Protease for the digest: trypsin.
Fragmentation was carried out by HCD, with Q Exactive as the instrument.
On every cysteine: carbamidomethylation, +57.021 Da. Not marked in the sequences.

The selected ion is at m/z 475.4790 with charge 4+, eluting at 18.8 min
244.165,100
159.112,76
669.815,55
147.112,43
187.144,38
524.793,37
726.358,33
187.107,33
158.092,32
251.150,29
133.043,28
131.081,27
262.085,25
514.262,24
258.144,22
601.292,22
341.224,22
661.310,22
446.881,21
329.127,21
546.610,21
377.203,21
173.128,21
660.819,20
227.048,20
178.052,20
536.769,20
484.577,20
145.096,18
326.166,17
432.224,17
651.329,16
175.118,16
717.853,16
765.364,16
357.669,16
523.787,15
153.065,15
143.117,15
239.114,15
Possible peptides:
- TCSVLHEGLHNHHTEK (0.99)
Modified residues: only the fixed ones
Calculated monoisotopic mass: 1897.8853 Da
Error: +0.8 ppm
Bonds covered: 10 of 15
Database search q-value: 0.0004
Termini: one end was not made by the enzyme
Order taken from the database: T1-C2, S3-V4, G8-H10, T14-E15
Matched peaks: 159.112 int(SV-CO), 669.815 y11++, 147.112 y1, 726.358 y12++, 187.107 int(SV), 251.150 int(LH), 133.043 Imm-C(cam), 262.085 b2, 514.262 y4, 258.144 y2-H2O, 601.292 y10++, 661.310 y11-NH3++, 446.881 y11+++, 546.610 y14+++, 377.203 y3, 660.819 y11-H2O++, 536.769 y9++, 484.577 y12+++, 326.166 y5++, 651.329 y5, 717.853 y12-NH3++, 765.364 y6, 239.114 int(HT)